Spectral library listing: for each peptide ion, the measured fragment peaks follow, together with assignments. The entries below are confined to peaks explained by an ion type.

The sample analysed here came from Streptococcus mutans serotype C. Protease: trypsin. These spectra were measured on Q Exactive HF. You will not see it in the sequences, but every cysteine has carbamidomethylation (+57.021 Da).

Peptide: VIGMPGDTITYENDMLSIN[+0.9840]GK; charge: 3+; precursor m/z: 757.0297
171.113 14 int. IG
185.165 73 a2
186.125 6 y2-H2O
204.134 51 y2
213.160 31 b2
230.077 9 int. ND
237.123 28 int. TY-CO
265.118 9 int. TY
270.108 44 int. PGD
270.181 82 b3
293.113 7 int. YE
301.151 13 y3-H2O
319.161 100 y3
371.156 25 int. PGDT
432.243 25 y4
519.277 53 y5
585.287 6 int. PGDTIT
632.359 30 y6
753.364 6 b8-H2O
763.397 28 y7
771.367 16 b8
877.406 8 y16-H2O(2+)
878.429 21 y8
884.464 8 b9
967.505 25 b10-H2O
975.447 8 y9-NH3
992.468 34 y9
1103.506 7 y10-H2O
1121.507 24 y10
1284.570 17 y11
1385.617 24 y12
Est. probability: 0.99